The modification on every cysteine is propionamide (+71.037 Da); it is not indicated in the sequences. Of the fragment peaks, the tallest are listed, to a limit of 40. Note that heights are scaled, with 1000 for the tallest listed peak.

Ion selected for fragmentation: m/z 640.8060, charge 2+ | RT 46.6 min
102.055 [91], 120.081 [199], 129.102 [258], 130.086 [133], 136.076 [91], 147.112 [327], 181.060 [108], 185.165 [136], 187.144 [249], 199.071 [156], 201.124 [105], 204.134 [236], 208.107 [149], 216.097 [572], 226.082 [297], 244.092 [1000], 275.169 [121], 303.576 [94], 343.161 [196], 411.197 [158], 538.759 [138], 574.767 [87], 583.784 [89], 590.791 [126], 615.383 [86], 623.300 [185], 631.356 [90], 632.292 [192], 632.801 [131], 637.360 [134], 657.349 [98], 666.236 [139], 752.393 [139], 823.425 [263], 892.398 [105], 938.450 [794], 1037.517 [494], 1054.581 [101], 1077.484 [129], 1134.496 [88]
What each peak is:
y1+ +K	147.11
y2+ +G	204.13
y3+ +A	275.17
y6+ +LIN	615.38
y7+ +D(+21.98)	752.39
y8+ +A	823.43
y9+ +D	938.45
y10+ +V	1037.52
y11++ +E	583.78
b2+ +NE	244.09
b3+ +V	343.16
b6+ +DAD(+21.98)	666.24
b8+ +LI	892.40
b10+ +NA	1077.48
b11+ +G	1134.50
y1-H2O+	129.10
y1-NH3+	130.09
b2-H2O+	226.08
a2+	216.10
precursor-NH3++	632.29
immonium E	102.06
Top hit: NEVDADLINAGK + a sodium ion in place of a proton (+21.982 Da) (site open)
Probability: 90%
Protein's organism: Bos taurus

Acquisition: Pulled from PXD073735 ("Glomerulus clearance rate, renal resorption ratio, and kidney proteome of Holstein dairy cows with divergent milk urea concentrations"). Sample organism: Bos taurus. Sample conditions: strain: German Holstein; material: kidney cortex and medulla; medium: total mixed ration, 15% crude protein. Peptides were generated by digestion with trypsin. Run on Q Exactive HF.